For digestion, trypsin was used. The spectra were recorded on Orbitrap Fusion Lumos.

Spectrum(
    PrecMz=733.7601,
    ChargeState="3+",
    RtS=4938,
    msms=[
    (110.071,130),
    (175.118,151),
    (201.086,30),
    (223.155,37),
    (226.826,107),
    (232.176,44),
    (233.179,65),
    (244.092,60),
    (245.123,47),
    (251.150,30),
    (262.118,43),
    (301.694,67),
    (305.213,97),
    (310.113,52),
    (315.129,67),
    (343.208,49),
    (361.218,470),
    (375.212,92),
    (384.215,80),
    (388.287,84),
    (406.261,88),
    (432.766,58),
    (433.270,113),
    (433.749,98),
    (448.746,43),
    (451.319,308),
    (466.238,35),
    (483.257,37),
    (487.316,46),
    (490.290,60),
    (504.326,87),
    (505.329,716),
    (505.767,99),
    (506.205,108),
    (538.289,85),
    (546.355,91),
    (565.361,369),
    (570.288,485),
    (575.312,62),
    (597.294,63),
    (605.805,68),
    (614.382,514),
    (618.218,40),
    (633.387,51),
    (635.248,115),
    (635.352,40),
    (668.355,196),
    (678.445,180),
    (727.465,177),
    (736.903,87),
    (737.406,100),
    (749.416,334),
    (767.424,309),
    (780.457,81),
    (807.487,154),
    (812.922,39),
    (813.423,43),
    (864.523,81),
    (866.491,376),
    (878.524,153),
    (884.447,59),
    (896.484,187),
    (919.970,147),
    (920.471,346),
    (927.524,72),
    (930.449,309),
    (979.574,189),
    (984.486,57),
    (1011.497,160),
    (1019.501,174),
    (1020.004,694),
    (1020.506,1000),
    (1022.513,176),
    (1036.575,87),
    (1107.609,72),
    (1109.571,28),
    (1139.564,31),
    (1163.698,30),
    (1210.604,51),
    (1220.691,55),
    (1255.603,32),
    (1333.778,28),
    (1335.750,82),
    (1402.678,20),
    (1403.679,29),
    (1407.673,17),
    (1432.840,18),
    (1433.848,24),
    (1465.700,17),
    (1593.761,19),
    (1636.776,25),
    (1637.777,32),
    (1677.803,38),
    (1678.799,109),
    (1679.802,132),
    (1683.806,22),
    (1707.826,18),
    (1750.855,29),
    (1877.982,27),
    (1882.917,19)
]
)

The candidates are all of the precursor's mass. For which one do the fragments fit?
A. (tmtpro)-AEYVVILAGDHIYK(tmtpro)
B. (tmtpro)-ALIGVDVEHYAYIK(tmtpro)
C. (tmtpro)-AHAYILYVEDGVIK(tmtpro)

The answer is A. Matched b and y ions stand at 17 for A, 3 for B and 1 for C.

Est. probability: 0.99
Assigned peaks: 451.319 [y1]; 614.382 [y2]; 727.465 [y3]; 864.523 [y4]; 432.766 [y4++]; 1036.575 [y6]; 1107.609 [y7]; 1220.691 [y8]; 1333.778 [y9]; 1432.840 [y10]; 668.355 [b3]; 767.424 [b4]; 866.491 [b5]; 979.574 [b6]; 1163.698 [b8]; 1335.750 [b10]; 736.903 [b11++]; 749.416 [b4-H2O]; 244.092 [internal-AGD]; 310.113 [internal-GDH]; 110.071 [imm(H)]; 305.213 [whole tag]; 737.406 [b11++ isotope]; 1433.848 [y10 isotope]
Another precursor seems to contribute: (tmtpro)-QLSFFWRPEEVDVSR [z=3] - 175.118 [y1]; 361.218 [y3]; 546.355 [b2]; 575.312 [y5]; 633.387 [b3]; 780.457 [b4]; 927.524 [b5]; 930.449 [y8]